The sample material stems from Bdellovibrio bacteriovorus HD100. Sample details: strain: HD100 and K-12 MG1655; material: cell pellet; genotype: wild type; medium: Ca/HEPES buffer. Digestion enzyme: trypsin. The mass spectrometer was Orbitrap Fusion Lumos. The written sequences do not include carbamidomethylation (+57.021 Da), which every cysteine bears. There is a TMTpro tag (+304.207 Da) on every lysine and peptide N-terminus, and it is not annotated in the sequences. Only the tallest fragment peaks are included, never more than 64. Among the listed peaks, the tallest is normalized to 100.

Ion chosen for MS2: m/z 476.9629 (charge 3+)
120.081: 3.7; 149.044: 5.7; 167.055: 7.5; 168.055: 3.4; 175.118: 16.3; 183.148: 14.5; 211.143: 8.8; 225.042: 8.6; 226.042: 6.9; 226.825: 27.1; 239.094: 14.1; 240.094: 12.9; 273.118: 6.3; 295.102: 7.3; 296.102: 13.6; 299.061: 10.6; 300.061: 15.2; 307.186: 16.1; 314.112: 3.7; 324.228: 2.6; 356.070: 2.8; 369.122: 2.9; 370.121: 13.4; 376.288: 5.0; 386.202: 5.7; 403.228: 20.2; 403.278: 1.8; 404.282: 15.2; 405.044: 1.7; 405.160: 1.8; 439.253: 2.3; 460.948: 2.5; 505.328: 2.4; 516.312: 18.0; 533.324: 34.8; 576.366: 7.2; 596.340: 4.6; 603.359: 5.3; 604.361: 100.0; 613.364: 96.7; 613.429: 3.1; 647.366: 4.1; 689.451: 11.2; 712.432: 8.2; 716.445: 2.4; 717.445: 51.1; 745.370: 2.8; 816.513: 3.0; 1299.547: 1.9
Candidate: VEAIVPILDR
Chance of being right: 99%
Mods: only the fixed ones
Elemental formula: C59[13C]7H114N14[15N]2O18
Error: -0.3 ppm
Backbone bonds with an ion: 8 of 9
Protein match: Polyphosphate kinase (ppk, Q6MP55)
Protein's organism: Bdellovibrio bacteriovorus
Residues whose order the peaks leave open: L8-D9
Matched peaks:
- 175.118: y(1)
- 183.148: int PI-CO
- 211.143: int PI
- 273.118: y(2)-NH3
- 307.186: y(5)^2+
- 324.228: int PIL
- 376.288: a(1)
- 386.202: y(3)-NH3
- 403.228: y(3)
- 404.282: b(1)
- 439.253: int PILD
- 505.328: a(2)
- 516.312: y(4)
- 533.324: b(2)
- 576.366: a(3)
- 596.340: y(5)-NH3
- 604.361: b(3)
- 613.364: y(5)
- 689.451: a(4)
- 712.432: y(6)
- 717.445: b(4)
- 816.513: b(5)